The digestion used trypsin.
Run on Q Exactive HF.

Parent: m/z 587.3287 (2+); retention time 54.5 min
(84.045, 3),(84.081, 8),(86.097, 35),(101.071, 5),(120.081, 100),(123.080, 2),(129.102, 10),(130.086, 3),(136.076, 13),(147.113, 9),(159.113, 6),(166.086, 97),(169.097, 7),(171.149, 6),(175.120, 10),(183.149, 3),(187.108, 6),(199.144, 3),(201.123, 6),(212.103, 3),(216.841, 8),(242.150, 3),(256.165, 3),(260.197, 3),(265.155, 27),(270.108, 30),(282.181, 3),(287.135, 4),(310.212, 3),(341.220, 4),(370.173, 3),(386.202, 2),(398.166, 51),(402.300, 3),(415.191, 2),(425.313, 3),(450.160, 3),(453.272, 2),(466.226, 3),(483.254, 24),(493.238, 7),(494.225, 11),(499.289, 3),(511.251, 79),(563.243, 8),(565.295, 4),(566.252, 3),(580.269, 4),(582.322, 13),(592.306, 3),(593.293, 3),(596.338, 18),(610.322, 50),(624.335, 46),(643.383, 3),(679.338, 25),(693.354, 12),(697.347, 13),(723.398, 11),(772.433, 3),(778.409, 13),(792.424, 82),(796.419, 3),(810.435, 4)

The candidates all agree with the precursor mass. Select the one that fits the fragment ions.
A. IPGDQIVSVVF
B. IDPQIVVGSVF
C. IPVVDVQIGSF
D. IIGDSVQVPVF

The answer is A.

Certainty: 99%
Ion assignments:
166.086 → y(1)
265.155 → y(2)
511.251 → b(5)
624.335 → b(6)
723.398 → b(7)
810.435 → b(8)
493.238 → b(5)-H2O
494.225 → b(5)-NH3
792.424 → b(8)-H2O
183.149 → a(2)
483.254 → a(5)
596.338 → a(6)
159.113 → VS-CO internal
169.097 → VS-H2O internal
171.149 → VV-CO internal
187.108 → VS internal
199.144 → VV internal
242.150 → QI internal
270.108 → PGD internal
341.220 → QIV internal
398.166 → PGDQ internal
610.322 → PGDQIV internal
84.045 → Imm-Q-NH3
86.097 → Imm-L/I
101.071 → Imm-Q
120.081 → Imm-F